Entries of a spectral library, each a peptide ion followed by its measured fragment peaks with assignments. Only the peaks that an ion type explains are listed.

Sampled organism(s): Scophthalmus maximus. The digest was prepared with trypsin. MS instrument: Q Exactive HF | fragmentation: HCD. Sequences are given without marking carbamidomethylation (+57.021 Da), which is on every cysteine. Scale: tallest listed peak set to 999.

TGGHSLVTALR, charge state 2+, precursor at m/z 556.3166
110.071 / 411 Imm-H
159.076 / 130 b(2)
167.093 / 292 int. GH-CO
175.119 / 270 y(1)
195.088 / 87 int. GH
325.162 / 280 a(4)
353.156 / 236 b(4)
439.765 / 167 y(8)-H2O++
440.190 / 130 b(5)
448.770 / 327 y(8)++
460.288 / 259 y(4)
468.278 / 82 y(9)-H2O++
477.279 / 174 y(9)++
505.792 / 203 y(10)++
547.310 / 568 prec-H2O++
553.275 / 77 b(6)
559.356 / 313 y(5)
672.441 / 393 y(6)
759.473 / 999 y(7)
How sure: 0.99

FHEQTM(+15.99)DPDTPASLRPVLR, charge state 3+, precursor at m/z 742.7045
110.071 / 60 Imm-H
120.081 / 33 Imm-F
175.119 / 80 y(1)
257.139 / 119 a(2)
285.135 / 663 b(2)
414.177 / 239 b(3)
504.820 / 51 y(9)++
542.234 / 53 b(4)
555.344 / 495 y(10)++
661.383 / 999 y(12)++
693.683 / 255 y(18)+++
718.897 / 91 y(13)++
721.372 / 318 prec-CH4SO+++
736.698 / 121 prec-H2O+++
737.032 / 183 prec-NH3+++
760.410 / 46 y(14)-CH4SO++
792.410 / 79 y(14)++
810.938 / 55 y(15)-CH4SO++
841.352 / 52 b(7)-CH4SO
842.939 / 161 y(15)++
874.970 / 109 y(16)-CH4SO++
905.349 / 134 b(7)
906.967 / 155 y(16)++
939.489 / 259 y(17)-CH4SO++
962.483 / 94 y(17)-H2O++
971.488 / 453 y(17)++
1117.428 / 62 b(9)
How sure: 0.99